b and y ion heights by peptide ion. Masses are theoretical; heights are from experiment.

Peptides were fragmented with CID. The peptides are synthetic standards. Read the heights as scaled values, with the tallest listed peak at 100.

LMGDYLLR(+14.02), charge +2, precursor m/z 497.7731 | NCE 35
mz 189.135 intens 5 (y1)
mz 245.132 intens 20 (b2)
mz 302.153 intens 8 (b3)
mz 415.303 intens 6 (y3)
mz 417.180 intens 8 (b4)
mz 441.231 intens 8 (y7++)
mz 578.366 intens 10 (y4)
mz 580.244 intens 3 (b5)
mz 693.328 intens 6 (b6)
mz 750.414 intens 100 (y6)
mz 806.412 intens 4 (b7)
mz 881.455 intens 6 (y7)

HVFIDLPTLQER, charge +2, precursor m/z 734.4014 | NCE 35
mz 237.135 intens 19 (b2)
mz 384.203 intens 8 (b3)
mz 432.220 intens 3 (y3)
mz 497.287 intens 10 (b4)
mz 545.304 intens 1 (y4)
mz 612.314 intens 24 (b5)
mz 646.352 intens 1 (y5)
mz 665.872 intens 1 (y11++)
mz 725.398 intens 40 (b6)
mz 743.405 intens 37 (y6)
mz 856.489 intens 34 (y7)
mz 971.516 intens 33 (y8)
mz 1036.583 intens 2 (b9)
mz 1084.600 intens 23 (y9)
mz 1164.641 intens 1 (b10)
mz 1231.668 intens 100 (y10)
mz 1293.684 intens 2 (b11)
mz 1330.737 intens 5 (y11)

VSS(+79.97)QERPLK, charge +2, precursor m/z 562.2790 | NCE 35
mz 357.250 intens 6 (y3)
mz 385.730 intens 7 (y6++)
mz 469.229 intens 4 (y7++)
mz 513.351 intens 100 (y4)
mz 642.393 intens 2 (y5)
mz 767.308 intens 5 (b6)
mz 770.452 intens 8 (y6)
mz 977.445 intens 1 (b8)

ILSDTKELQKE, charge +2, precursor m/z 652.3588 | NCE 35
mz 227.175 intens 13 (b2)
mz 276.155 intens 15 (y2)
mz 314.207 intens 3 (b3)
mz 387.721 intens 1 (y6++)
mz 404.214 intens 3 (y3)
mz 429.234 intens 10 (b4)
mz 438.245 intens 12 (y7++)
mz 495.759 intens 4 (y8++)
mz 514.785 intens 1 (b9++)
mz 517.298 intens 10 (y4)
mz 530.282 intens 21 (b5)
mz 539.275 intens 100 (y9++)
mz 578.832 intens 41 (b10++)
mz 595.817 intens 57 (y10++)
mz 646.341 intens 3 (y5)
mz 658.377 intens 1 (b6)
mz 774.436 intens 11 (y6)
mz 787.420 intens 14 (b7)
mz 875.483 intens 30 (y7)
mz 900.504 intens 16 (b8)
mz 990.510 intens 11 (y8)
mz 1028.562 intens 48 (b9)
mz 1077.542 intens 77 (y9)
mz 1156.657 intens 3 (b10)
mz 1190.626 intens 3 (y10)

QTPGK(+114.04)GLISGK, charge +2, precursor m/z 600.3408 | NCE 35
mz 204.134 intens 2 (y2)
mz 230.114 intens 4 (b2)
mz 291.166 intens 11 (y3)
mz 398.719 intens 2 (b7++)
mz 404.250 intens 5 (y4)
mz 485.788 intens 100 (y9++)
mz 517.334 intens 2 (y5)
mz 536.311 intens 3 (y10++)
mz 574.356 intens 17 (y6)
mz 816.494 intens 1 (y7)
mz 909.515 intens 1 (b8)
mz 970.568 intens 18 (y9)
mz 1053.569 intens 1 (b10)
mz 1071.616 intens 1 (y10)

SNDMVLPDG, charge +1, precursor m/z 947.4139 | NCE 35
mz 288.119 intens 3 (y3)
mz 317.109 intens 1 (b3)
mz 401.203 intens 17 (y4)
mz 500.271 intens 2 (y5)
mz 547.218 intens 8 (b5)
mz 660.302 intens 100 (b6)
mz 746.339 intens 1 (y7)
mz 757.355 intens 4 (b7)
mz 872.382 intens 5 (b8)

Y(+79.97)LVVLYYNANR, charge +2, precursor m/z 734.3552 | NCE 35
mz 289.162 intens 3 (y2)
mz 357.121 intens 25 (b2)
mz 360.199 intens 5 (y3)
mz 456.189 intens 53 (b3)
mz 457.230 intens 7 (y7++)
mz 474.242 intens 18 (y4)
mz 555.258 intens 50 (b4)
mz 556.298 intens 8 (y9++)
mz 612.840 intens 2 (y10++)
mz 637.305 intens 54 (y5)
mz 668.342 intens 63 (b5)
mz 800.369 intens 100 (y6)
mz 831.405 intens 46 (b6)
mz 913.453 intens 98 (y7)
mz 994.469 intens 15 (b7)
mz 1012.521 intens 59 (y8)
mz 1108.511 intens 3 (b8)
mz 1111.589 intens 11 (y9)
mz 1179.549 intens 4 (b9)
mz 1293.592 intens 3 (b10)

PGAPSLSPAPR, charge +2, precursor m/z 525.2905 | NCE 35
mz 155.081 intens 8 (b2)
mz 175.119 intens 2 (y1)
mz 226.119 intens 31 (b3)
mz 272.172 intens 4 (y2)
mz 323.171 intens 3 (b4)
mz 343.209 intens 1 (y3)
mz 410.203 intens 2 (b5)
mz 412.735 intens 42 (y8++)
mz 440.262 intens 26 (y4)
mz 448.253 intens 19 (y9++)
mz 610.320 intens 6 (b7)
mz 640.378 intens 10 (y6)
mz 727.410 intens 12 (y7)
mz 778.409 intens 2 (b9)
mz 824.462 intens 100 (y8)
mz 895.500 intens 7 (y9)
mz 952.521 intens 10 (y10)

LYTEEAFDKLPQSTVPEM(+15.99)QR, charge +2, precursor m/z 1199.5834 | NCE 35
mz 594.788 intens 4 (y10++)
mz 676.308 intens 50 (y5)
mz 707.325 intens 11 (b6)
mz 775.377 intens 7 (y6)
mz 854.393 intens 7 (b7)
mz 876.424 intens 4 (y7)
mz 881.943 intens 4 (y15++)
mz 946.465 intens 7 (y16++)
mz 963.456 intens 11 (y8)
mz 969.420 intens 21 (b8)
mz 1061.510 intens 11 (y18++)
mz 1091.515 intens 4 (y9)
mz 1097.515 intens 18 (b9)
mz 1188.568 intens 100 (y10)
mz 1210.599 intens 61 (b10)
mz 1301.652 intens 39 (y11)
mz 1429.747 intens 43 (y12)
mz 1435.710 intens 7 (b12)
mz 1544.774 intens 11 (y13)
mz 1623.790 intens 4 (b14)
mz 1691.842 intens 7 (y14)
mz 1722.859 intens 29 (b15)
mz 1762.879 intens 4 (y15)

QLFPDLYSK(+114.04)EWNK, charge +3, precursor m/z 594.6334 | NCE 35
mz 224.121 intens 2 (y3++)
mz 242.150 intens 2 (b2)
mz 261.156 intens 5 (y2)
mz 389.218 intens 3 (b3)
mz 409.711 intens 4 (y5++)
mz 447.235 intens 8 (y3)
mz 453.227 intens 20 (y6++)
mz 534.759 intens 11 (y7++)
mz 576.278 intens 18 (y4)
mz 648.815 intens 4 (y9++)
mz 668.333 intens 1 (b10++)
mz 697.341 intens 100 (y10++)
mz 714.382 intens 3 (b6)
mz 761.372 intens 4 (b11++)
mz 770.875 intens 22 (y11++)
mz 818.416 intens 8 (y5)
mz 827.417 intens 3 (y12++)
mz 877.445 intens 2 (b7)
mz 905.448 intens 12 (y6)
mz 1068.511 intens 2 (y7)

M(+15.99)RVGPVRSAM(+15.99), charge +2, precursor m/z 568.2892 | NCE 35
mz 166.053 intens 8 (y1)
mz 237.090 intens 8 (y2)
mz 304.144 intens 8 (b2)
mz 324.122 intens 8 (y3)
mz 338.676 intens 4 (y6++)
mz 367.187 intens 4 (y7++)
mz 403.212 intens 24 (b3)
mz 406.732 intens 24 (b7++)
mz 416.721 intens 4 (y8++)
mz 450.248 intens 20 (b8++)
mz 460.234 intens 12 (b4)
mz 480.223 intens 12 (y4)
mz 485.766 intens 100 (b9++)
mz 494.771 intens 72 (y9++)
mz 656.355 intens 12 (b6)
mz 676.345 intens 12 (y6)
mz 733.366 intens 20 (y7)
mz 832.435 intens 28 (y8)
mz 899.488 intens 4 (b8)
mz 970.525 intens 20 (b9)

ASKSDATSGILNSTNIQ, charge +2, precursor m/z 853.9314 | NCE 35
mz 287.171 intens 1 (b3)
mz 374.203 intens 2 (y3)
mz 374.677 intens 3 (b8++)
mz 403.188 intens 1 (b9++)
mz 489.230 intens 10 (b5)
mz 516.272 intens 1 (b11++)
mz 560.267 intens 17 (b6)
mz 562.283 intens 10 (y5)
mz 661.315 intens 28 (b7)
mz 667.333 intens 9 (b14++)
mz 676.326 intens 32 (y6)
mz 724.355 intens 4 (b15++)
mz 748.347 intens 24 (b8)
mz 774.897 intens 12 (y15++)
mz 780.897 intens 2 (b16++)
mz 789.410 intens 80 (y7)
mz 805.369 intens 22 (b9)
mz 818.413 intens 16 (y16++)
mz 902.494 intens 4 (y8)
mz 918.453 intens 100 (b10)
mz 959.516 intens 20 (y9)
mz 1031.537 intens 71 (b11)
mz 1046.548 intens 24 (y10)
mz 1145.580 intens 29 (b12)
mz 1147.595 intens 22 (y11)
mz 1218.632 intens 8 (y12)
mz 1333.659 intens 2 (y13)
mz 1420.691 intens 6 (y14)

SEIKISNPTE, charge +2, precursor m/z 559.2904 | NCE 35
mz 217.082 intens 11 (b2)
mz 249.108 intens 6 (y2)
mz 330.166 intens 7 (b3)
mz 346.161 intens 96 (y3)
mz 435.240 intens 4 (b8++)
mz 451.253 intens 3 (y8++)
mz 458.261 intens 4 (b4)
mz 460.204 intens 40 (y4)
mz 485.764 intens 60 (b9++)
mz 515.774 intens 2 (y9++)
mz 547.236 intens 12 (y5)
mz 571.345 intens 11 (b5)
mz 658.377 intens 40 (b6)
mz 660.320 intens 6 (y6)
mz 772.420 intens 100 (b7)
mz 788.415 intens 13 (y7)
mz 869.473 intens 2 (b8)
mz 901.499 intens 15 (y8)
mz 970.520 intens 18 (b9)

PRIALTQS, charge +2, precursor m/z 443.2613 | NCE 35
mz 234.108 intens 10 (y2)
mz 254.161 intens 11 (b2)
mz 276.187 intens 2 (b5++)
mz 326.711 intens 28 (b6++)
mz 335.156 intens 30 (y3)
mz 367.245 intens 17 (b3)
mz 390.740 intens 100 (b7++)
mz 394.735 intens 1 (y7++)
mz 438.282 intens 7 (b4)
mz 519.277 intens 5 (y5)
mz 551.366 intens 60 (b5)
mz 632.361 intens 8 (y6)
mz 652.414 intens 70 (b6)
mz 780.473 intens 21 (b7)